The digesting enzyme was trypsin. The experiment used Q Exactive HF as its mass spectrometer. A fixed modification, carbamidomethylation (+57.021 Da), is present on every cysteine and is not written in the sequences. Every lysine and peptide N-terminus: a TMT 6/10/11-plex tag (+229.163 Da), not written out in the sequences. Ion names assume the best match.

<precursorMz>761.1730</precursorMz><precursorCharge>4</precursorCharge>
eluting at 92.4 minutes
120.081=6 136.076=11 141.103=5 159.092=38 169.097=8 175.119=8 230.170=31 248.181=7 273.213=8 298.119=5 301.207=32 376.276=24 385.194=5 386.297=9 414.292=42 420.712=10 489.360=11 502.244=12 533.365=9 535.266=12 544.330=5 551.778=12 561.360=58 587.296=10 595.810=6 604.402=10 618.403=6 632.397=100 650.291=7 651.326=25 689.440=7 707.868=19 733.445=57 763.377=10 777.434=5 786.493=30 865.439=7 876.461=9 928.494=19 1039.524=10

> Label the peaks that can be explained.
y1 376.276, y2 489.360, y3 618.403, y4 689.440, y5 786.493, b7++ 385.194, b8++ 420.712, b9++ 502.244, b10++ 551.778, b11++ 587.296, b12++ 651.326, b13++ 707.868, b16++ 865.439, Y immonium 136.076, intact tag 230.170

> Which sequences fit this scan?
#1 GSGGGSHAYVAQLLSDLTAAGIPAELK, confident

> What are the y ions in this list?
y1, y2, y3, y4 and y5.

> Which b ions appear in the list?
b7, b8, b9, b10, b11, b12, b13 and b16.

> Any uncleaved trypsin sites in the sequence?
Zero.